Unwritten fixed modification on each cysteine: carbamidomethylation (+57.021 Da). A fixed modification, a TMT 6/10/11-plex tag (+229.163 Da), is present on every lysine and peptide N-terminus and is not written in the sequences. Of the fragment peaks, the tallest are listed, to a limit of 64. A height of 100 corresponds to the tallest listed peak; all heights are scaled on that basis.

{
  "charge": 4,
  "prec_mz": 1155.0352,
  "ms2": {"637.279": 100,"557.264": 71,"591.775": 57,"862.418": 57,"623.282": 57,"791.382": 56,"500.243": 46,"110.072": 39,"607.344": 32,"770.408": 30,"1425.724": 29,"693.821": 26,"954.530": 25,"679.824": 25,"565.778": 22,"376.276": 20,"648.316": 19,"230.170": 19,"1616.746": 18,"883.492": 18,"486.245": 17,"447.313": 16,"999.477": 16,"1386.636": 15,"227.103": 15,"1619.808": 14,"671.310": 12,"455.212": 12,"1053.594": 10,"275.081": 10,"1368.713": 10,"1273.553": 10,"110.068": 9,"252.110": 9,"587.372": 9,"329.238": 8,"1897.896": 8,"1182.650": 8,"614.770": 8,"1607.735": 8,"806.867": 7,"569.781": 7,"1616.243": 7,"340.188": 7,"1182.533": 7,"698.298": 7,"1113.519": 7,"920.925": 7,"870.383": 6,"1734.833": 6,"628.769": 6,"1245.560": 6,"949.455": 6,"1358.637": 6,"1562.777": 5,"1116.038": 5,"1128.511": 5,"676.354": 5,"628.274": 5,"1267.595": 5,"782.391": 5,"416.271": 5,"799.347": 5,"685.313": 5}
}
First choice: VSMEDAHNCIPELDNETAMFSVYDGHGGEEVALYCAK
Probability correct: 99%
Next best: none close
Mods: only the fixed ones | Formula: C192[13C]8H304N48[15N]2O67S4 | Theoretical neutral mass: 4616.1010 Da | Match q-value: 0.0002 | Protein: Protein phosphatase 1G (Ppm1g, F1LNI5) | Protein positions: 37-73 | Measured neutral mass: 4616.112 Da
Peak annotations: 376.28 = y1, 447.31 = y2, 607.34 = y3, 770.41 = y4, 883.49 = y5, 954.53 = y6, 1053.59 = y7, 1182.65 = y8, 1368.71 = y10, 1425.72 = y11, 1562.78 = y12, 1619.81 = y13, 1734.83 = y14, 1897.90 = y15, 949.46 = y15^2, 1116.04 = y18^2, 1267.60 = y21^2, 1616.24 = y27^2, 329.24 = b1, 416.27 = b2, 676.35 = b4, 791.38 = b5, 862.42 = b6, 999.48 = b7, 500.24 = b7^2, 1113.52 = b8, 557.26 = b8^2, 1273.55 = b9, 637.28 = b9^2, 1386.64 = b10, 693.82 = b10^2, 806.87 = b12^2, 920.93 = b14^2, 1128.51 = b18^2, 1607.74 = y27-NH3^2, 628.27 = b9-H2O^2, 628.77 = b9-NH3^2, 685.31 = b10-NH3^2, 1245.56 = a9, 1358.64 = a10, 227.10 = internal PE, 252.11 = internal HN, 275.08 = internal NC, 340.19 = internal IPE, 455.21 = internal PELD, 698.30 = internal PELDNE, 110.07 = imm. H, 230.17 = tag ion, 1616.75 = y27^2 M+1

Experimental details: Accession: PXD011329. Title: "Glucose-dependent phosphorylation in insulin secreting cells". Organism: Rattus norvegicus. Sample conditions: strain: INS-1E; material: cell lysate; medium: Krebs-Ringer bicarbonate HEPES buffer; extract: TiO2 phosphopeptide-enriched; multiplexed conditions: high glucose 16.7 mM and low glucose 2.5 mM at 5, 30 and 60 min. Peptides were generated by digestion with trypsin. Recorded on LTQ Orbitrap Elite.